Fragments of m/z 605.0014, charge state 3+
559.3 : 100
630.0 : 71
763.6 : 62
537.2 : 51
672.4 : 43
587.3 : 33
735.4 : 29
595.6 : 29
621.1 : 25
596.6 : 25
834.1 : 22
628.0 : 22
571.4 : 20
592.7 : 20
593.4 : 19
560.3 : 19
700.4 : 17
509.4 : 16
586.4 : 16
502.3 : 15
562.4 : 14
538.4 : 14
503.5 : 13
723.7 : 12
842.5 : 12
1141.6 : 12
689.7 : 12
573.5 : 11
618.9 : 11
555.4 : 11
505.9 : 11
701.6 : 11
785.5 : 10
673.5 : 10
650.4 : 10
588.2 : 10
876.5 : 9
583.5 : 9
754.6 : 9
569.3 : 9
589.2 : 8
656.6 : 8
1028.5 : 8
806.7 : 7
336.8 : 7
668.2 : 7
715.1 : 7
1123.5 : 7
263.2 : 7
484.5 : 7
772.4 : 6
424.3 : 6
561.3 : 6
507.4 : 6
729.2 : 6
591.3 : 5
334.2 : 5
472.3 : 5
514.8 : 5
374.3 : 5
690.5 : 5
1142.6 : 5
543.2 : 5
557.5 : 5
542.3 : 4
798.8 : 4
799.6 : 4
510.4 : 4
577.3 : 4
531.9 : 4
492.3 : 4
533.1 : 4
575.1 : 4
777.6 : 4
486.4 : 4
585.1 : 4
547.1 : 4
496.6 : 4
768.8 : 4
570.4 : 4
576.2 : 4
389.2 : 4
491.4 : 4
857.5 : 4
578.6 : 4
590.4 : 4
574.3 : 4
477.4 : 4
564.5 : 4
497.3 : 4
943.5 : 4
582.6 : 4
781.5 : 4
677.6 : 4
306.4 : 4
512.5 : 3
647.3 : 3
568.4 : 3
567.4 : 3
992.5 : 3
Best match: ESAPGIIMATGIIGQNLK
Estimated confidence: 99%
Also possible: none close
Modifications: none; Formula: C79H137N21O25S; Share of listed intensity explained: 51%
Interpreted peaks: y3 = 374.3; y9 2+ = 472.3; y4 = 502.3; b11-H2O 2+ = 505.9; b6-H2O = 537.2; b6-H2O isotope = 538.4; b6 = 555.4; y5 = 559.3; y5 isotope = 560.3; b12-H2O 2+ = 562.4; b12 2+ = 571.4; y11 2+ = 573.5; b13-H2O 2+ = 618.9; y12-H2O 2+ = 621.1; b13 2+ = 628.0; y12 2+ = 630.0; b7-H2O = 650.4; y6 = 672.4; y6 isotope = 673.5; y14 2+ = 715.1; y15-H2O 2+ = 754.6; y15 2+ = 763.6; y7 = 785.5; y8 or y17 2+ = 842.5; y9 = 943.5; b11 = 1028.5; b12 = 1141.6; b12 isotope = 1142.6

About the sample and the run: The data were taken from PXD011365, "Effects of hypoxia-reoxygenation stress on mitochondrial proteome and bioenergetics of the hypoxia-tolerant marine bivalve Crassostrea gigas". Sample origin: Magallana gigas. Experimental condition: material: gill mitochondria; extract: phosphoprotein-enriched mitochondrial proteins. The protease used was trypsin. Fragments were measured at unit resolution, so match them within 0.5 m/z.